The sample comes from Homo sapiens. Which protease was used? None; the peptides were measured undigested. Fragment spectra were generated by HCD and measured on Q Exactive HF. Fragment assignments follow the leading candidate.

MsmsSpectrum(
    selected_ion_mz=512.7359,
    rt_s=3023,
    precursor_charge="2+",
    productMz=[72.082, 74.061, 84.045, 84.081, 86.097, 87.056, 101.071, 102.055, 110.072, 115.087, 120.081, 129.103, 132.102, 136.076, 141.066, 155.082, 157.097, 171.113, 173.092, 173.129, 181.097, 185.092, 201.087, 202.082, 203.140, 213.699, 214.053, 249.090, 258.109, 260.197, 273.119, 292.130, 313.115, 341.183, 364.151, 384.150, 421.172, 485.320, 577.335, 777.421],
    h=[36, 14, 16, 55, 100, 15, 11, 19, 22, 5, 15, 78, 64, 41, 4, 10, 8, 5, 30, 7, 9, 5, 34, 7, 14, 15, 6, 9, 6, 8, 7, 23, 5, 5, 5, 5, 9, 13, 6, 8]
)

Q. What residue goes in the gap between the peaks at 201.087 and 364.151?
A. The residue mass of tyrosine (Y) is 163.063, which matches the gap of 163.064.

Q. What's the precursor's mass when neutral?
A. With 1.00728 as the proton mass, (m/z − 1.00728) × 2 = 1023.457 Da.

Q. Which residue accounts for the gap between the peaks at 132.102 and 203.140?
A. They sit 71.038 apart, and that matches alanine (A) (residue mass 71.037).

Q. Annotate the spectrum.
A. 132.102 [y1]; 203.140 [y2]; 201.087 [b2]; 364.151 [b3]; 173.092 [a2]; 273.119 [SNA internal]; 421.172 [EYQ internal]; 84.045 [Imm-E-H2O]; 86.097 [Imm-L/I]; 87.056 [Imm-N]; 101.071 [Imm-Q]; 102.055 [Imm-E]; 136.076 [Imm-Y]

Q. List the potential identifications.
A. AEYQESNAL (prob. 0.95)

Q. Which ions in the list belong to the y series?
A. y1 and y2.

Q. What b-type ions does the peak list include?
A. b2 and b3.

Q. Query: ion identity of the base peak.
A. At m/z 86.097 the ion is Imm-L/I, which denotes the immonium ion of leucine or isoleucine.

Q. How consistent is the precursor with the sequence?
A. That is an error of +6.2 ppm, since the calculated m/z is 512.7327.